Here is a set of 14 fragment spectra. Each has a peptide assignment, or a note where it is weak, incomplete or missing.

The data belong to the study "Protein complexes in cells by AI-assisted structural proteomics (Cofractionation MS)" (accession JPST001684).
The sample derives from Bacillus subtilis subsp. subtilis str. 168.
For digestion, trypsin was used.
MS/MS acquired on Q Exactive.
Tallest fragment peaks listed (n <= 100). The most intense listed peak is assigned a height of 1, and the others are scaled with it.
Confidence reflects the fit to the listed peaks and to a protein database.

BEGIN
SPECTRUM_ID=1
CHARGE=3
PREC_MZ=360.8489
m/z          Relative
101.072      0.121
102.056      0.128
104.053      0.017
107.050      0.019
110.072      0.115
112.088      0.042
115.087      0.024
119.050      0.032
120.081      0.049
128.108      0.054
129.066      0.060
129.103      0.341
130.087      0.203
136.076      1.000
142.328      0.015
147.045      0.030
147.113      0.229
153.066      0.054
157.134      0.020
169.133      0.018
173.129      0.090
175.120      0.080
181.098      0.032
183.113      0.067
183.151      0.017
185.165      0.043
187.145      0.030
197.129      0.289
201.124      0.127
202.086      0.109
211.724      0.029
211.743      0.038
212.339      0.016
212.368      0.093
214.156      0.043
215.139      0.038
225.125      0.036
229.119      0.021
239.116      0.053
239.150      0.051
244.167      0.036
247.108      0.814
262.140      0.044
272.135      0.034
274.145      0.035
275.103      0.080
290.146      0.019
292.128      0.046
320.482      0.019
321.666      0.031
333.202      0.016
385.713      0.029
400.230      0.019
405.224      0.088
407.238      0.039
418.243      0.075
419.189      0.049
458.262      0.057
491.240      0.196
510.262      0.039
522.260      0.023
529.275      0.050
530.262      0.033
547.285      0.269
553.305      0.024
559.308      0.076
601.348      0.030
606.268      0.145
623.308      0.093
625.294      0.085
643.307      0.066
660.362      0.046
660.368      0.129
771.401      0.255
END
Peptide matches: {"EYQIERDK": "99%"}
Peak annotations:
* 101.072 = imm. Q
* 102.056 = a1
* 112.088 = imm. R-NH3
* 129.103 = y1-H2O
* 130.087 = y1-NH3
* 136.076 = imm. Y
* 147.113 = y1
* 262.140 = y2
* 274.145 = y4²⁺
* 275.103 = b2-H2O
* 385.713 = y6-H2O²⁺
* 400.230 = y3-H2O
* 418.243 = y3
* 529.275 = y4-H2O
* 530.262 = y4-NH3
* 547.285 = y4
* 660.368 = y5
* 771.401 = y6-NH3

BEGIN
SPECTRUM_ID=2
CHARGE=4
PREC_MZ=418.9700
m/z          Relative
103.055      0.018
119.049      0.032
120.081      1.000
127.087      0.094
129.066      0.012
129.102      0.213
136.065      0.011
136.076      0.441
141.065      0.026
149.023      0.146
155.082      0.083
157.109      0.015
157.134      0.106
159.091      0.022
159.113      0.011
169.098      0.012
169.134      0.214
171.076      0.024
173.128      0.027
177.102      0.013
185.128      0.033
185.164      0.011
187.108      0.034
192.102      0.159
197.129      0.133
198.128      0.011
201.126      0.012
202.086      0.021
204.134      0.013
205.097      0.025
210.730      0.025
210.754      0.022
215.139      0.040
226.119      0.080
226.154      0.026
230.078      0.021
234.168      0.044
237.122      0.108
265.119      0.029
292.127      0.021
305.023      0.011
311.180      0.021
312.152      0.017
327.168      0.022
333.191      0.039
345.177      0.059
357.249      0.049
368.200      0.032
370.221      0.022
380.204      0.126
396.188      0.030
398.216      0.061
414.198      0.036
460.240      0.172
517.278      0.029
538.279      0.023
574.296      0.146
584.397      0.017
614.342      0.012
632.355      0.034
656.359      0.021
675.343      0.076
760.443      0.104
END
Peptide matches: {"RPGSM(ox)GPVDPNRVFK": "90%"}
Peak annotations:
* 120.081 = imm. F
* 129.102 = y1-H2O
* 197.129 = y3²⁺
* 311.180 = b3
* 370.221 = a4
* 380.204 = b4-H2O
* 398.216 = b4
* 614.342 = int. PNRVF
* 760.443 = y6

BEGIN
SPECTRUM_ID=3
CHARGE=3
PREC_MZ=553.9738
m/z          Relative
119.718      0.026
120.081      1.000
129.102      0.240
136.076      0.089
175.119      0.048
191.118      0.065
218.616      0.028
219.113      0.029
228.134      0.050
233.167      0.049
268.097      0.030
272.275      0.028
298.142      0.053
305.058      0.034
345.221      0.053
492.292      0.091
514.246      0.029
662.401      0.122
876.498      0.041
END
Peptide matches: {"DSIINLQDVAVFGLR": "90%"}
Peak annotations:
* 120.081 = imm. F
* 175.119 = y1
* 228.134 = int. IN
* 298.142 = b3-H2O
* 345.221 = y3
* 492.292 = y4
* 662.401 = y6
* 876.498 = y8

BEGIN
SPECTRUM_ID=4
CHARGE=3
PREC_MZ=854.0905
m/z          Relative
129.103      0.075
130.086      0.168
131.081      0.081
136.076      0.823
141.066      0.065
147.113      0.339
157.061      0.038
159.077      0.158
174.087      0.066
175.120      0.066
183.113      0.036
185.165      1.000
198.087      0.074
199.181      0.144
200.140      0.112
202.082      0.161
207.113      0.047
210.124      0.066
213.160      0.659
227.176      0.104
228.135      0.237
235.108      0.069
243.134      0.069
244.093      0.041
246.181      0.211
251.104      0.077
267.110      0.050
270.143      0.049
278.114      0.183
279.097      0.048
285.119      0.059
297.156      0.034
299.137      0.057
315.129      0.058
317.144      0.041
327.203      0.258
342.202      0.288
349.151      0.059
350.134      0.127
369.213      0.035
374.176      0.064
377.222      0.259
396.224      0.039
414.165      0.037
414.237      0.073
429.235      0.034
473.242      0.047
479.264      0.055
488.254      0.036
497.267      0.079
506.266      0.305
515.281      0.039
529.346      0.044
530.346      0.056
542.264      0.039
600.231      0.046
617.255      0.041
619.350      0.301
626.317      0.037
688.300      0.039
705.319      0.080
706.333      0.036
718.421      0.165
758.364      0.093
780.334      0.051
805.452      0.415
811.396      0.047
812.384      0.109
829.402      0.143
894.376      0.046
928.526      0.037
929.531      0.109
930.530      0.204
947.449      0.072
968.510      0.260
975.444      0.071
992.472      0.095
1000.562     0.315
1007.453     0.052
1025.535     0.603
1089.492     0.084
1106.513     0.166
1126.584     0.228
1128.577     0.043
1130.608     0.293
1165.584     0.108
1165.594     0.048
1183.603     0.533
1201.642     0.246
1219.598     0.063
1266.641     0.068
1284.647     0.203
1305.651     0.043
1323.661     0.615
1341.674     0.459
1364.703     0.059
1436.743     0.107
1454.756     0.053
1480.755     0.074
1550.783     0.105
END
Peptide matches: {"VLNSTGADAYNLGTGTGYSVLEMVK": "99%"}
Peak annotations:
* 129.103 = y1-H2O
* 130.086 = y1-NH3
* 131.081 = int. TG-CO
* 136.076 = imm. Y
* 141.066 = int. TG-H2O
* 147.113 = y1
* 159.077 = int. TG
* 174.087 = int. NS-CO
* 185.165 = a2
* 200.140 = int. LN-CO
* 202.082 = int. NS
* 207.113 = int. AY-CO
* 213.160 = b2
* 228.135 = int. LN
* 235.108 = int. AY
* 243.134 = int. LE
* 244.093 = int. GAD
* 246.181 = y2
* 251.104 = int. YS
* 278.114 = int. YN
* 315.129 = int. GADA
* 317.144 = int. STGA
* 327.203 = b3
* 342.202 = int. VLE
* 349.151 = int. AYN
* 350.134 = int. DAY
* 374.176 = int. LEM
* 377.222 = y3
* 396.224 = b4-H2O
* 414.237 = b4
* 429.235 = int. SVLE
* 473.242 = int. VLEM
* 488.254 = y4-H2O
* 497.267 = b5-H2O
* 506.266 = y4
* 515.281 = b5
* 619.350 = y5
* 626.317 = b7-NH3
* 718.421 = y6
* 758.364 = b8
* 805.452 = y7
* 811.396 = b9-H2O
* 812.384 = b9-NH3
* 829.402 = b9
* 968.510 = y8
* 975.444 = b10-NH3
* 992.472 = b10
* 1025.535 = y9
* 1089.492 = b11-NH3
* 1106.513 = b11
* 1126.584 = y10
* 1165.594 = y11-H2O
* 1183.603 = y11
* 1219.598 = b12
* 1266.641 = y12-H2O
* 1284.647 = y12
* 1323.661 = y13-H2O
* 1341.674 = y13
* 1436.743 = y14-H2O
* 1454.756 = y14
* 1550.783 = y15-H2O

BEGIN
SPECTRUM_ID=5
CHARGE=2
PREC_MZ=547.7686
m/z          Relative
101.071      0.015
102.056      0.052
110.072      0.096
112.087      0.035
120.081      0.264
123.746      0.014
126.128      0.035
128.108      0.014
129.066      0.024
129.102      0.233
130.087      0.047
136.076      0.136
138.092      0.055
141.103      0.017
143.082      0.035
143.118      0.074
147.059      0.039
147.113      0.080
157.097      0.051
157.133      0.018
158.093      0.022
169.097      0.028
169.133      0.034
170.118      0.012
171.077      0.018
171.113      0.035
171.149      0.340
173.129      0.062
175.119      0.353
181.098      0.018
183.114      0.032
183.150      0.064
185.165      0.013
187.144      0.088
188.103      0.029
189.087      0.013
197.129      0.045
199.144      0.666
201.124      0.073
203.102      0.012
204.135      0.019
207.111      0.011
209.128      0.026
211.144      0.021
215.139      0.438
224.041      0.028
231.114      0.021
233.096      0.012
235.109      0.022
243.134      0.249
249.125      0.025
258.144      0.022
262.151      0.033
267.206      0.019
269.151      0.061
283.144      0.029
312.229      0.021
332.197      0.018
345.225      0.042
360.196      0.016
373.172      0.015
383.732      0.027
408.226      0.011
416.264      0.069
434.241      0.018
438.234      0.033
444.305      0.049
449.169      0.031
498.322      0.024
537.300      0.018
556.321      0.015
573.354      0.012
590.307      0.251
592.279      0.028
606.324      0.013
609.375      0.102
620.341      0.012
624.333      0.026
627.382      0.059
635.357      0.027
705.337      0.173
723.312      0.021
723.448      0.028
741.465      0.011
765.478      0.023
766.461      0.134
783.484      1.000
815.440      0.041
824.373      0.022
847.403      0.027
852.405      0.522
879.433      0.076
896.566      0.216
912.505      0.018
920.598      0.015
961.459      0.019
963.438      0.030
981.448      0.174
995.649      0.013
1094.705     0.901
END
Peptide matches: {"IEFDC[+71.0371]AGIR": "90%"}
Peak annotations:
* 102.056 = imm. E
* 112.087 = imm. R-NH3
* 120.081 = imm. F
* 158.093 = y1-NH3
* 175.119 = y1
* 215.139 = a2
* 243.134 = b2
* 345.225 = y3
* 416.264 = y4
* 590.307 = y5
* 705.337 = y6
* 852.405 = y7
* 963.438 = y8-H2O
* 981.448 = y8

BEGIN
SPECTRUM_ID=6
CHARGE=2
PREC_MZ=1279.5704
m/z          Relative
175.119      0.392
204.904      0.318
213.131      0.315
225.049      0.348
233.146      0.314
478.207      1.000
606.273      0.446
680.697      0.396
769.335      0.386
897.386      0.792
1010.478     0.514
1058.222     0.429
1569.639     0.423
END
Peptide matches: {"ILVM(ox)NEDGTMNENALQYQGMDR": "45%", "ILVMNEDGTM(ox)NENALQYQGMDR": "40%"}
Positional isomers that this scan does not fully resolve.
Peak annotations, taking the likeliest candidate:
* 175.119 = y1
* 478.207 = y4
* 606.273 = y5
* 769.335 = y6
* 897.386 = y7
* 1010.478 = y8

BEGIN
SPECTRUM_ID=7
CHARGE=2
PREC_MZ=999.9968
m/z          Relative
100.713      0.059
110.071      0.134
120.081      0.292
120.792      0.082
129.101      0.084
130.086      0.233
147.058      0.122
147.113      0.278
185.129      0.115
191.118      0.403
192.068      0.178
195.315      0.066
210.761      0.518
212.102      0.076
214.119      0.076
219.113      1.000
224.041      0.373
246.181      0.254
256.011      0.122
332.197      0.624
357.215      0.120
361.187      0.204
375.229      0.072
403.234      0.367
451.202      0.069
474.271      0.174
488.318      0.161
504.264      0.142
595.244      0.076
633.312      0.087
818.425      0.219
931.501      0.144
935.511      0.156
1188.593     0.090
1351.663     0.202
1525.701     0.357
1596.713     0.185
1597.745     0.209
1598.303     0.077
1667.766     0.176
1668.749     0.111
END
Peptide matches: {"AFIAAC[+71.0371]YQELGKEEEVK": "90%"}
Peak annotations:
* 120.081 = imm. F
* 129.101 = y1-H2O
* 130.086 = y1-NH3
* 147.113 = y1
* 185.129 = int. IA
* 191.118 = a2
* 219.113 = b2
* 246.181 = y2
* 332.197 = b3
* 357.215 = y3-H2O
* 375.229 = y3
* 403.234 = b4
* 474.271 = b5
* 504.264 = y4
* 633.312 = y5
* 818.425 = y7
* 931.501 = y8
* 1188.593 = y10
* 1351.663 = y11
* 1525.701 = y12
* 1667.766 = y14

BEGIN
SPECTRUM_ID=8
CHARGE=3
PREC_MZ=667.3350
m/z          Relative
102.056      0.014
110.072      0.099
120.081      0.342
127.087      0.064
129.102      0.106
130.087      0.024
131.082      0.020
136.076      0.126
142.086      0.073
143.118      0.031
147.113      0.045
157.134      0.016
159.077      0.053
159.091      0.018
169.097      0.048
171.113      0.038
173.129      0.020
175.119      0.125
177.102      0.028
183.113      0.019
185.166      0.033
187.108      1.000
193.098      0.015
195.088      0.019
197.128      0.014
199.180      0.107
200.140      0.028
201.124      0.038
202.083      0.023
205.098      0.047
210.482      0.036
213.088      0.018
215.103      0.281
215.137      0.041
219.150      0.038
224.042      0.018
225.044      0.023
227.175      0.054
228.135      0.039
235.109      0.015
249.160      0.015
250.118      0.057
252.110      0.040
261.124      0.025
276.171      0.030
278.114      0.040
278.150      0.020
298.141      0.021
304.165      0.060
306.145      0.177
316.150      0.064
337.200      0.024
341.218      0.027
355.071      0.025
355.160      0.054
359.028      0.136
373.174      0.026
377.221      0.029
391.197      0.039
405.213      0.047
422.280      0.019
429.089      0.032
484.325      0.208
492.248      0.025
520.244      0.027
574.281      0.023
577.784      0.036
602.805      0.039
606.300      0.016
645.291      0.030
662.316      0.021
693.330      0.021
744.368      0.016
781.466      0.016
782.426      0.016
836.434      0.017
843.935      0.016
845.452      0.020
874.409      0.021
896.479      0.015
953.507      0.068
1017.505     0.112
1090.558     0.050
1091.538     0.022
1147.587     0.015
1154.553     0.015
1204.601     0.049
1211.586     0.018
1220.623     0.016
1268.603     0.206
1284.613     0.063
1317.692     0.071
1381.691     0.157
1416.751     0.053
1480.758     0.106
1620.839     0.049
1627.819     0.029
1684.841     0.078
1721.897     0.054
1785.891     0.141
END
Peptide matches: {"DVTGFVLGGHGDDM(ox)VPLVR": "99%"}
Peak annotations:
* 110.072 = imm. H
* 120.081 = imm. F
* 131.082 = int. TG-CO
* 143.118 = int. LG-CO
* 159.077 = int. TG
* 171.113 = int. LG
* 173.129 = int. VT-CO
* 175.119 = y1
* 177.102 = int. GF-CO
* 183.113 = int. VT-H2O
* 187.108 = a2
* 195.088 = int. GH
* 197.128 = int. VP
* 201.124 = int. VT
* 205.098 = int. GF
* 215.103 = b2
* 228.135 = int. LGG
* 252.110 = int. GGH
* 298.141 = b3-H2O
* 304.165 = int. GFV
* 306.145 = int. TGF
* 316.150 = b3
* 355.160 = b4-H2O
* 373.174 = b4
* 405.213 = int. VTGF
* 484.325 = y4
* 492.248 = b10²⁺
* 520.244 = b5
* 577.784 = y10²⁺
* 606.300 = y11²⁺
* 845.452 = y7
* 896.479 = y8-CH4SO
* 953.507 = y9-CH4SO
* 1017.505 = y9
* 1090.558 = y10-CH4SO
* 1147.587 = y11-CH4SO
* 1154.553 = y10
* 1204.601 = y12-CH4SO
* 1211.586 = y11
* 1268.603 = y12
* 1317.692 = y13-CH4SO
* 1381.691 = y13
* 1416.751 = y14-CH4SO
* 1480.758 = y14
* 1620.839 = y16-CH4SO
* 1627.819 = y15
* 1684.841 = y16
* 1721.897 = y17-CH4SO
* 1785.891 = y17

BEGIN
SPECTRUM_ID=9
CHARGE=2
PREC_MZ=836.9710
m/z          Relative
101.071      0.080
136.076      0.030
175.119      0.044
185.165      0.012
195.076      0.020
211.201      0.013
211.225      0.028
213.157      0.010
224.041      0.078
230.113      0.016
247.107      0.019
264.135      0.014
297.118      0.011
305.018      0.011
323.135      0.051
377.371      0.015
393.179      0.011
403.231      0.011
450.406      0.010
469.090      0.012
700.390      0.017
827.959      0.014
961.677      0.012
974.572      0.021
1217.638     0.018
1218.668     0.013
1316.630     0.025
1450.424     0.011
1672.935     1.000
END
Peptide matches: {"VLSRNEGILTSTGAVR": "90%"}
Peak annotations:
* 175.119 = y1
* 185.165 = a2
* 213.157 = b2
* 700.390 = b14²⁺
* 827.959 = prec-H2O²⁺
* 974.572 = y10
* 1217.638 = y12
* 1672.935 = prec

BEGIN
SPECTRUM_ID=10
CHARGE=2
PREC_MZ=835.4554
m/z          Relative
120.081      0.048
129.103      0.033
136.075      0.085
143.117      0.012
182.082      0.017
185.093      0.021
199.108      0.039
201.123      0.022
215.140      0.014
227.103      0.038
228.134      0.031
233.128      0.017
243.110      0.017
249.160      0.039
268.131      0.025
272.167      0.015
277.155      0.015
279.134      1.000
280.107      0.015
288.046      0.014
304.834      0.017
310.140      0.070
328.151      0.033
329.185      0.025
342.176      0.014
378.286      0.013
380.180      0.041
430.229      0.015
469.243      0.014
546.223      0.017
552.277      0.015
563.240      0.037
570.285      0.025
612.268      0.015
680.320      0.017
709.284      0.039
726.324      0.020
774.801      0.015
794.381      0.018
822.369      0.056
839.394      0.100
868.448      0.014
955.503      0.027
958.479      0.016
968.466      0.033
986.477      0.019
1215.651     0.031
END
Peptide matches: {"GANVLFISAEWPLPR": "90%"}
Peak annotations:
* 120.081 = imm. F
* 243.110 = b3
* 272.167 = y2
* 342.176 = b4
* 469.243 = y8-H2O²⁺
* 955.503 = y8
* 1215.651 = y10

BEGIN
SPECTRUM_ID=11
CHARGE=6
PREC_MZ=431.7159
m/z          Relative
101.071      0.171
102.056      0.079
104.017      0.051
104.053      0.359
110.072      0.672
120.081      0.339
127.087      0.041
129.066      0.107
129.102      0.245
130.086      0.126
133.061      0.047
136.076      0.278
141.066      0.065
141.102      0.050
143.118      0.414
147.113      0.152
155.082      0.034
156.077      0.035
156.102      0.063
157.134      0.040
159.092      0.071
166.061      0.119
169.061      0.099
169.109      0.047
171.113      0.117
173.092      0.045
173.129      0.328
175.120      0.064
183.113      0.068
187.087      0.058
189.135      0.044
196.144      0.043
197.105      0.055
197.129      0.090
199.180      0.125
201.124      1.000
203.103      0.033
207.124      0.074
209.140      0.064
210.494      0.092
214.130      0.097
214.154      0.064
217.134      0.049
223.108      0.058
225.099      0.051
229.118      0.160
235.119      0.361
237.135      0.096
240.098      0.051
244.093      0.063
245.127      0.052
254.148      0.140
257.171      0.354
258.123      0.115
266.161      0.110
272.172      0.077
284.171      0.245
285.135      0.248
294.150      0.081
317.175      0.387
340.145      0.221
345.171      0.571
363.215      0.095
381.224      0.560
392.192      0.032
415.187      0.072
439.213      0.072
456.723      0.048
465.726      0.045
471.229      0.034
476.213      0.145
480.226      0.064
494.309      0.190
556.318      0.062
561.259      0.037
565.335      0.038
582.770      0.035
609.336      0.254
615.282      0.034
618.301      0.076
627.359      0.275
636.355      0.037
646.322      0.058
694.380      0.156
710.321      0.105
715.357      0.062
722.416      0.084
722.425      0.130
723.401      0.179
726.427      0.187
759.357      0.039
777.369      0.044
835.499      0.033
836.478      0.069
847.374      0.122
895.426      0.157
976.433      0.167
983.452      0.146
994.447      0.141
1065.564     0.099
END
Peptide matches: {"RGMMTTVHSYTNDQQILDLPHK": "99%"}
Peak annotations:
* 101.071 = imm. Q
* 104.053 = imm. M
* 110.072 = imm. H
* 129.102 = y1-H2O
* 130.086 = y1-NH3
* 136.076 = imm. Y
* 147.113 = y1
* 173.092 = b3²⁺
* 197.105 = b2-NH3
* 214.130 = b2
* 266.161 = y2-H2O
* 284.171 = y2
* 317.175 = a3
* 345.171 = b3
* 363.215 = y3-H2O
* 381.224 = y3
* 476.213 = b4
* 494.309 = y4
* 582.770 = b10²⁺
* 609.336 = y5
* 722.416 = y6
* 759.357 = b7-H2O
* 777.369 = b7
* 835.499 = y7
* 983.452 = b9-H2O

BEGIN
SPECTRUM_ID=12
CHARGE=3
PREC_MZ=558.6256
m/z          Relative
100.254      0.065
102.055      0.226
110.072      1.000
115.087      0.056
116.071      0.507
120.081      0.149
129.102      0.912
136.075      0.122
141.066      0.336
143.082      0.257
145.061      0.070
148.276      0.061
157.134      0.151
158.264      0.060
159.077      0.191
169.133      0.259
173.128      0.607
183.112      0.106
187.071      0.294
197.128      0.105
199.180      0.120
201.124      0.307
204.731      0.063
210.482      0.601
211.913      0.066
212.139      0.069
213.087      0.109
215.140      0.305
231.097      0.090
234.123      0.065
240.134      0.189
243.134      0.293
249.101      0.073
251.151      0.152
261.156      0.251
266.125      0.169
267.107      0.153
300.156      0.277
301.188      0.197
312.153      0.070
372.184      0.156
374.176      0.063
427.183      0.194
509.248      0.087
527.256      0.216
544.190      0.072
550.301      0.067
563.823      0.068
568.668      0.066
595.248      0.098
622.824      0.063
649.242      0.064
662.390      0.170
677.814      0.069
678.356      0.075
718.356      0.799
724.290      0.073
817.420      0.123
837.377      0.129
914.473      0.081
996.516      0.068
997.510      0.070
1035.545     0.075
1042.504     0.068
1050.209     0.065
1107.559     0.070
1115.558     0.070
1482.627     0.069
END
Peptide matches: {"ADLIHQINELHENK": "90%"}
Peak annotations:
* 102.055 = imm. E
* 110.072 = imm. H
* 129.102 = y1-H2O
* 159.077 = a2
* 187.071 = b2
* 261.156 = y2
* 300.156 = b3
* 372.184 = y3-H2O
* 509.248 = y4-H2O
* 527.256 = y4
* 550.301 = b5
* 678.356 = b6
* 996.516 = y8
* 1107.559 = y9-NH3

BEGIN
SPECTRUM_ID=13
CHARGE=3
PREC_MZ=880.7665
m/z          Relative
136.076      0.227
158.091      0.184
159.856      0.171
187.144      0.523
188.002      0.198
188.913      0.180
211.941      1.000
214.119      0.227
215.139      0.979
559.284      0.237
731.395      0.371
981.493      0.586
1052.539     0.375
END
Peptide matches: {"TLVNMPGNM(ox)LTATDLASYAEELAAK": "50%", "TLVNM(ox)PGNMLTATDLASYAEELAAK": "10%"}
Positional isomers that this scan does not fully resolve.
Peak annotations, taking the likeliest candidate:
* 136.076 = imm. Y
* 187.144 = a2
* 214.119 = int. VN
* 215.139 = b2
* 559.284 = b5
* 731.395 = y7
* 981.493 = y9
* 1052.539 = y10

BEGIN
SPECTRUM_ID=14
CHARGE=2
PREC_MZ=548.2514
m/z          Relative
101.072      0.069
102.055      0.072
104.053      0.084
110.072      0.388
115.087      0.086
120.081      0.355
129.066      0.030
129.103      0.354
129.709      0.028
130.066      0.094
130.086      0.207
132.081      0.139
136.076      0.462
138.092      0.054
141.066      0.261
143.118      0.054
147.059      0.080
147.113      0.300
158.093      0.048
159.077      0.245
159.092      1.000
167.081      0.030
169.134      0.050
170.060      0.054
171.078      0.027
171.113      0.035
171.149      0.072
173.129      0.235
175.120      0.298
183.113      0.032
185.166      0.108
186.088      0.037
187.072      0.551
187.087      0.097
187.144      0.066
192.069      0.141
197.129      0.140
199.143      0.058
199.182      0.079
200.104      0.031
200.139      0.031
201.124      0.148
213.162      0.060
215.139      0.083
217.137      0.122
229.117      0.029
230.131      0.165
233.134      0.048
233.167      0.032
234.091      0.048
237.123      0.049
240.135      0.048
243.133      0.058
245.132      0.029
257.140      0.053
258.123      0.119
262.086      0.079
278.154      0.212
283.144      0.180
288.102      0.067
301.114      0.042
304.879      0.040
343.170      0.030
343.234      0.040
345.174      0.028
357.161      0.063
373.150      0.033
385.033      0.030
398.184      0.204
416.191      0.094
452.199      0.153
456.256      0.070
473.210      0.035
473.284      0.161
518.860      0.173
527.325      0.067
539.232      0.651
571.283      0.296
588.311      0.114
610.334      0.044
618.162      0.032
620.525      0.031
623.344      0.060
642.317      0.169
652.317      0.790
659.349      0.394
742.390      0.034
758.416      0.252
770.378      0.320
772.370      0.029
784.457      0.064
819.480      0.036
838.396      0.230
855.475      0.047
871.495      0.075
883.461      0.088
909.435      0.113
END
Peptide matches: {"ADAWLSC[+71.0371]MK": "90%"}
Peak annotations:
* 104.053 = imm. M
* 129.103 = y1-H2O
* 130.086 = y1-NH3
* 147.113 = y1
* 159.077 = a2
* 159.092 = imm. W
* 187.072 = b2
* 278.154 = y2
* 373.150 = int. DAW
* 452.199 = y3
* 539.232 = y4
* 652.317 = y5
* 838.396 = y6
* 909.435 = y7